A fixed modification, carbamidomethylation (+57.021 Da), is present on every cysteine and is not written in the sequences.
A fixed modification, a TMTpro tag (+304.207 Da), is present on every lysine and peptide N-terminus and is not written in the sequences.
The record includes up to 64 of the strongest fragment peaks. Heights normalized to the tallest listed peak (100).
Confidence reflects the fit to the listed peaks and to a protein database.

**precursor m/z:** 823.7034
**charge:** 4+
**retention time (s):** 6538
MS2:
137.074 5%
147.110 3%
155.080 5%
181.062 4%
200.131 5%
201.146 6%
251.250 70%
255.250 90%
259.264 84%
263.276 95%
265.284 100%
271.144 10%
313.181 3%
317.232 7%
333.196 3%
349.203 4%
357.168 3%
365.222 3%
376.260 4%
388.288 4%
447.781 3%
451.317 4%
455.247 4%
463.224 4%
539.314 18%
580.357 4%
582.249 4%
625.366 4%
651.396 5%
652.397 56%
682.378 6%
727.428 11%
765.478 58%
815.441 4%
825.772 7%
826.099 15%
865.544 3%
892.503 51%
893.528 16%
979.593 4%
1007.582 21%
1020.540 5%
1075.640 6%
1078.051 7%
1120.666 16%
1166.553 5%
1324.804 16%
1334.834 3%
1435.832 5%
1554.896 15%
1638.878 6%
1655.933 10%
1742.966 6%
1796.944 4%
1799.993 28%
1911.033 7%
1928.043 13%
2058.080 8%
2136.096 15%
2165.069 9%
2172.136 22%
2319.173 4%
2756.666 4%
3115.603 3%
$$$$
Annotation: 451.317 [y1 +K]; 580.357 [y2 +E]; 892.503 [y5 +PSQ]; 1324.804 [y6 +K]; 727.428 [y7++ +E]; 1554.896 [y8 +T]; 1655.933 [y9 +T]; 1742.966 [y10 +S]; 1799.993 [y11 +G]; 2058.080 [y13 +EE]; 2172.136 [y14 +N]; 539.314 [b2 +AY]; 652.397 [b3 +L]; 765.478 [b4 +L]; 1007.582 [b6 +QN]; 1120.666 [b7 +L]; 1435.832 [y7-H2O]; 1911.033 [y12-H2O]; 1020.540 [y13-H2O++]; 1078.051 [y14-NH3++]; 979.593 [a6]
Proposed sequence: AYLLQNLNEEGSTTEKPSQEK
Probability: 0.99
Mods: only the fixed ones | Theoretical neutral mass: 3290.7816 Da | Mass error: +0.9 ppm | Backbone bonds with an ion: 15 of 20 | Source protein: E3 ubiquitin-protein ligase UBR4 isoform X2 (Ubr4, A0A9J7FF48) | Protein positions: 1174-1194 | Taxon: Cricetulus griseus

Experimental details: The sample was sourced from Cricetulus griseus. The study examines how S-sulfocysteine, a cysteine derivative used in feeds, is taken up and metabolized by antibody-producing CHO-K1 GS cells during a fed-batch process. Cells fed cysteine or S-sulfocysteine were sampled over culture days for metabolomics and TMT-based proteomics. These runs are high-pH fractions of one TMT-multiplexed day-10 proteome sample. The sample: run type: fraction series; strain: CHO-K1 GS; material: cells; extract: tryptic peptides, high pH reversed-phase fraction; fraction: fraction 3. The digest was prepared with trypsin. For these measurements the instrument was timsTOF Pro.